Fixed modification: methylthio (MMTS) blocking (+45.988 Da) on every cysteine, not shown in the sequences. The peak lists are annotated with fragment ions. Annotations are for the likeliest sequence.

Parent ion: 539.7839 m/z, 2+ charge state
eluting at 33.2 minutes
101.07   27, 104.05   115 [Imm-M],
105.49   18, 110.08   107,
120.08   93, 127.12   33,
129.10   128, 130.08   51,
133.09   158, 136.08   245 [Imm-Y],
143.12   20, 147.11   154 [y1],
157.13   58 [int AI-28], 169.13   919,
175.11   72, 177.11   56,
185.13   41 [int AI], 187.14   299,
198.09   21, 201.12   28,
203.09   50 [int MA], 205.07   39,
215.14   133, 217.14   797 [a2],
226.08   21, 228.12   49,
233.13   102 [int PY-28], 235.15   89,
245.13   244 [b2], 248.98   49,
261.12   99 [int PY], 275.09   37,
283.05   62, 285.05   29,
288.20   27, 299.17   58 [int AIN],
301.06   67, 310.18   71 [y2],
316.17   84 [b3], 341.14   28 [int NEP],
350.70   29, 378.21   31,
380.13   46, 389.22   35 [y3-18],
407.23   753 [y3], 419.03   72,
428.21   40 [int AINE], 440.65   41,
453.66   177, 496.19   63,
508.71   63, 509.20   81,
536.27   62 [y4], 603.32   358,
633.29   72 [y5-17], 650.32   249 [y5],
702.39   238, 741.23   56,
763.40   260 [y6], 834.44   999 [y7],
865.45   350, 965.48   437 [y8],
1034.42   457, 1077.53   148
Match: IMAINEPYK
Estimated confidence: 0.99
Mods: none
Molecular formula: C49H79N11O14S
Theoretical neutral mass: 1077.5529 Da
Mass error: +0.4 ppm
Intensity explained: 51%
Bonds covered: 8 of 8
Precursor neutral mass: 1077.553 Da
Residues the ladder does not order: none

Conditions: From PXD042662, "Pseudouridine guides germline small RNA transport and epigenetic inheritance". Organism: Arabidopsis thaliana. Sample details: extract: anti-GFP immunoprecipitation. Peptides were generated by digestion with trypsin. Recorded on Orbitrap Exploris 480.